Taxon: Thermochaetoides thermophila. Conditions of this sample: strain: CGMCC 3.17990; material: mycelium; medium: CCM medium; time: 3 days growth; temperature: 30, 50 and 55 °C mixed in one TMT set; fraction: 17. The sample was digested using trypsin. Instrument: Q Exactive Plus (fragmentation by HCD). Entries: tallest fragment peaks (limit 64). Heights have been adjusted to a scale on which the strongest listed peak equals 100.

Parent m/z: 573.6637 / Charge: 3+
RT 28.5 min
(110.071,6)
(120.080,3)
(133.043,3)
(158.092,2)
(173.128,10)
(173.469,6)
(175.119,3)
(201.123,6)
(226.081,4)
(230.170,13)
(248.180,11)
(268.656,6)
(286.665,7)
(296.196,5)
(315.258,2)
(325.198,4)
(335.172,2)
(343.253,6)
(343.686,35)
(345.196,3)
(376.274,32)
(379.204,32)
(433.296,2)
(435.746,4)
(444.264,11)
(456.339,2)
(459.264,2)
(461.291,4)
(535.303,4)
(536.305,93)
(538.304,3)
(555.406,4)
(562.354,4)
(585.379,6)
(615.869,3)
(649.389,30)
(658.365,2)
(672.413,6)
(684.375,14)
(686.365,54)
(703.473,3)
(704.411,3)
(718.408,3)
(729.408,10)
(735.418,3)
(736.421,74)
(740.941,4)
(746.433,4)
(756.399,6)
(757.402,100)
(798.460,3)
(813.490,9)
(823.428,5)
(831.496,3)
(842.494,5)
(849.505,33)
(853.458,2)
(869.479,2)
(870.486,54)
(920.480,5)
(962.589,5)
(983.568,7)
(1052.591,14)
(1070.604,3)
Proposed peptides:
* (tmt)-DVQNALLSLC(cam)K(tmt): high
Elemental formula: C69[13C]8H133N17[15N]2O22S | Monoisotopic mass: 1717.9802 Da | Error: -6.4 ppm | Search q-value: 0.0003 | Measured neutral mass: 1717.969 Da | Stretches of unproven order: Q3-N4
Ion assignments:
133.043  imm. C(cam)
173.128  internal LS-CO
201.123  internal LS
230.170  whole tag
268.656  y2++
325.198  y3++
345.196  b1+
376.274  y1+
444.264  b2+
536.305  y2+
649.389  y3+
686.365  b4+
718.408  y4-H2O+
729.408  a5+
736.421  y4+
757.402  b5+
831.496  y5-H2O+
842.494  a6+
849.505  y5+
853.458  b6-NH3+
870.486  b6+
962.589  y6+
983.568  b7+
1052.591  b8-H2O+
1070.604  b8+